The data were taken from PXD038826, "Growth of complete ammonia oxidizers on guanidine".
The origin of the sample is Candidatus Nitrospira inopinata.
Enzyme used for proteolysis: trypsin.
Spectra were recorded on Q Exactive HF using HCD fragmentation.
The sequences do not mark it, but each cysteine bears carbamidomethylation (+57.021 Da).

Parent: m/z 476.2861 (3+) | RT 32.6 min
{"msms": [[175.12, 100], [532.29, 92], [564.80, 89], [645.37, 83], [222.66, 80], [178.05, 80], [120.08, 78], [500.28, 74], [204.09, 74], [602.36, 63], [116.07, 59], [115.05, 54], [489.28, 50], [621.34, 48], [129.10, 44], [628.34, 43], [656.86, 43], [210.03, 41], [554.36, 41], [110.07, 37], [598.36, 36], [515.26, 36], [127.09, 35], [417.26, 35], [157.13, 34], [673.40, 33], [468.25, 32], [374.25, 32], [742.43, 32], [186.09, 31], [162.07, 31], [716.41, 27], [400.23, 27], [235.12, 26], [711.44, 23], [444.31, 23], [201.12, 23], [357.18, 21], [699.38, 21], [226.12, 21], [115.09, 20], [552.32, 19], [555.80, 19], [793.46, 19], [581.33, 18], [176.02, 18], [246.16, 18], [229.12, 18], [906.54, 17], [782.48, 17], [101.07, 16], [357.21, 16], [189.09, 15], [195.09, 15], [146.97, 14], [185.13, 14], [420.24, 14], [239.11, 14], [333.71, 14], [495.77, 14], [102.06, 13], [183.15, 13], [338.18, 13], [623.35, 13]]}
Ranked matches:
1. LKDLQLALDK[Carbamyl]AR: probable
Modified residues: carbamylation on K10
Theoretical neutral mass: 1425.8304 Da
Share of listed intensity explained: 28%
Protein: Periplasmic heavy metal sensor (NITINOP_2655, A0A0S4KYV7)
Location: 77-88
What each peak is: y(1) = 175.12, y(4) = 532.29, y(5) = 645.37, y(5)-NH3 = 628.34, b(5) = 598.36, y(4)-NH3 = 515.26, y(3) = 417.26, y(6) = 716.41, y(3)-NH3 = 400.23, b(6) = 711.44, int DLQ = 357.18, y(6)-NH3 = 699.38, b(5)-NH3 = 581.33, y(2) = 246.16, b(7) = 782.48, Imm-Q = 101.07, b(3) = 357.21